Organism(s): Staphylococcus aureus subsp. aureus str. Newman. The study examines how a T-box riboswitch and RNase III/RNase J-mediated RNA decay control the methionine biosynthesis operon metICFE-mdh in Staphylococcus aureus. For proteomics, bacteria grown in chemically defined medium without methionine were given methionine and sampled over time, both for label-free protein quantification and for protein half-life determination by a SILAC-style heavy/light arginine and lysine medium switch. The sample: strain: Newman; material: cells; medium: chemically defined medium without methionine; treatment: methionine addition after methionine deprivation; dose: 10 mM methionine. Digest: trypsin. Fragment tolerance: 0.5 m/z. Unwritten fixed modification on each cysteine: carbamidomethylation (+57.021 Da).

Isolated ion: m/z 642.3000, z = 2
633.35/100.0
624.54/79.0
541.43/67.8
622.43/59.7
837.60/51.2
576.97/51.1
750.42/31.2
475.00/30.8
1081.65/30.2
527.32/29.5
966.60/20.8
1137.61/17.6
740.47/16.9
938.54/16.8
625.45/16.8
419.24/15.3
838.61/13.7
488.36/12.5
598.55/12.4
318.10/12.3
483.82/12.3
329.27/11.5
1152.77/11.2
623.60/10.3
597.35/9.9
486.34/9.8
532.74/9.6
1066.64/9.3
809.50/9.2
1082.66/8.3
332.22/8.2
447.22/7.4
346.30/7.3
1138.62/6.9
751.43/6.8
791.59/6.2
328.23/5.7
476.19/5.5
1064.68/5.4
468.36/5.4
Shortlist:
- MADESKFEQAK - confident
PTMs: none
Elemental formula: C54H86N14O20S
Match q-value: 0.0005
Neutral mass: 1282.585 Da
Order not fixed by the main ion series: none
Annotated peaks: 346.30 (y3); 622.43 (y5); 750.42 (y6); 837.60 (y7); 966.60 (y8); 483.82 (y8 2+); 1081.65 (y9); 541.43 (y9 2+); 1152.77 (y10); 576.97 (y10 2+); 318.10 (b3); 447.22 (b4); 809.50 (b7); 938.54 (b8); 1066.64 (b9); 1137.61 (b10); 328.23 (y3-H2O); 329.27 (y3-NH3); 475.00 (y8-H2O 2+); 1064.68 (y9-NH3); 791.59 (b7-H2O); 419.24 (a4); 633.35 (precursor-H2O 2+); 623.60 (y5 13C); 751.43 (y6 13C); 838.61 (y7 13C); 1082.66 (y9 13C); 1138.62 (b10 13C)